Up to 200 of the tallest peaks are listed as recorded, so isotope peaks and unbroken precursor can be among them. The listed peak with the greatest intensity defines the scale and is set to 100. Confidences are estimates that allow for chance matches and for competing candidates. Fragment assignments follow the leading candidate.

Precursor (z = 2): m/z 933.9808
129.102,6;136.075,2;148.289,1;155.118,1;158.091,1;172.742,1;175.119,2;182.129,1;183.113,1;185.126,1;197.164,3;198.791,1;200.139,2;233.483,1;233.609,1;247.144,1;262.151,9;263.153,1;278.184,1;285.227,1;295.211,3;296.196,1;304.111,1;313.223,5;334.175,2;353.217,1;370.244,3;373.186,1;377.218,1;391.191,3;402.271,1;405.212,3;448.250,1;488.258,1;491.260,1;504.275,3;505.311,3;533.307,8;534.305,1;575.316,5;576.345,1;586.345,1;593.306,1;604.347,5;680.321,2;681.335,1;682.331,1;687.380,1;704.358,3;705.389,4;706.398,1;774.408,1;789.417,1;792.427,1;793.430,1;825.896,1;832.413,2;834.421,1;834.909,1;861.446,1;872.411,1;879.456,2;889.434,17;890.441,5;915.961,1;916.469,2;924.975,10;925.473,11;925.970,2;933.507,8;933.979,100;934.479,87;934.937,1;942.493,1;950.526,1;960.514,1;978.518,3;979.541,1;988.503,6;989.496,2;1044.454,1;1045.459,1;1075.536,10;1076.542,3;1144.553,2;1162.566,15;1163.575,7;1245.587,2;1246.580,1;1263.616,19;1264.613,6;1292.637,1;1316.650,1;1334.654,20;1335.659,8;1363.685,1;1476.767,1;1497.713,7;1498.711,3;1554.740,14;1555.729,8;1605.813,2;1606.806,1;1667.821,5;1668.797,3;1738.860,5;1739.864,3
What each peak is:
  175.119 y1 +R
  262.151 y2 +S
  391.191 y3 +E
  504.275 y4 +L
  575.316 y5 +A
  704.358 y6 +E
  832.413 y7 +Q
  889.434 y8 +G
  988.503 y9 +V
  1075.536 y10 +S
  1162.566 y11 +S
  1263.616 y12 +T
  1334.654 y13 +A
  1497.713 y14 +Y
  1554.740 y15 +G
  1667.821 y16 +L
  834.421 y16^2+
  1738.860 y17 +A
  200.139 b2 +KA
  313.223 b3 +L
  370.244 b4 +G
  533.307 b5 +Y
  604.347 b6 +A
  705.389 b7 +T
  792.427 b8 +S
  879.456 b9 +S
  978.518 b10 +V
  1292.637 b13 +GQE
  1363.685 b14 +A
  1476.767 b15 +L
  1605.813 b16 +E
  158.091 y1-NH3
  373.186 y3-H2O
  872.411 y8-NH3
  1144.553 y11-H2O
  1316.650 y13-H2O
  825.896 y16-NH3^2+
  182.129 b2-H2O
  183.113 b2-NH3
  295.211 b3-H2O
  296.196 b3-NH3
  353.217 b4-NH3
  687.380 b7-H2O
  774.408 b8-H2O
  861.446 b9-H2O
  960.514 b10-H2O
  285.227 a3
  505.311 a5
  950.526 a10
  924.975 parent-H2O^2+
  933.979 parent^2+
  185.126 int. AL
  334.175 int. LGY
  405.212 int. ALGY
  136.075 imm Y
  263.153 y2 iso1
  706.398 b7 iso1
  793.430 b8 iso1
  890.441 y8 iso1
  925.473 parent-H2O^2+ iso1
  925.970 parent-H2O^2+ iso2
  934.479 parent^2+ iso1
  1076.542 y10 iso1
  1163.575 y11 iso1
  1264.613 y12 iso1
  1335.659 y13 iso1
  1498.711 y14 iso1
  1606.806 b16 iso1
  1739.864 y17 iso1
Proposed peptide: KALGYATSSVGQEALESR (confidence 99%)
PTMs: none
Chemical formula: C79H131N23O29
Precursor error: -0.7 ppm
Intensity explained: 88%
Bonds covered: 17 of 17
Observed mass: 1865.947 Da
Order not shown by the fragments: none

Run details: Organism of origin: Maribacter sp. MAR_2009_72. The study asks how particle-associated Maribacter strains degrade laminarin without a canonical polysaccharide utilization locus. Maribacter sp. MAR_2009_72 was grown on limiting casamino acids alone or with added laminarin, glucose or galactose, in triplicate cultures, and whole-cell proteomes were compared. The sample: strain: MAR_2009_72 (DSM 29384); material: cells; medium: HaHa_100V with 0.3 g/L casamino acids; treatment: galactose; dose: 2 g/L; time: harvest at OD600 0.25. Proteins were proteolysed with trypsin. Instrument = Q Exactive HF; fragmentation = HCD.